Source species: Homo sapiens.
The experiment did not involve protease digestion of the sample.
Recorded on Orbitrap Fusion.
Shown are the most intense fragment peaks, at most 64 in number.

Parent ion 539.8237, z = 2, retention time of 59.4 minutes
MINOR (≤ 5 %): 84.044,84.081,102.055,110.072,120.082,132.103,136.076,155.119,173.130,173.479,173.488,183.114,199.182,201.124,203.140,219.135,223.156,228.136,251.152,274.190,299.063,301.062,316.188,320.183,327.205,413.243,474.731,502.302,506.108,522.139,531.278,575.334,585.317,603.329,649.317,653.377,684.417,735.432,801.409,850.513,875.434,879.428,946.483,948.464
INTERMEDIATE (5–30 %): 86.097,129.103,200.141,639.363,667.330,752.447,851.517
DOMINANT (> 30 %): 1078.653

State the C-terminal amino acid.
The residue is valine (V).

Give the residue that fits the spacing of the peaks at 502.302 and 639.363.
The gap comes to 137.061. The residue that fits is histidine (H), residue mass 137.059.

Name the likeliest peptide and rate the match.
NLVLHLDRV (99%)

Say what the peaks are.
  274.190 y2
  502.302 y4
  639.363 y5
  320.183 y5^2+
  752.447 y6
  851.517 y7
  228.136 b2
  327.205 b3
  200.141 a2
  86.097 L/I immonium
  110.072 H immonium

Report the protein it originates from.
Signal-induced proliferation-associated 1-like protein 1 (SIPA1L1, O43166), residues 469 to 477.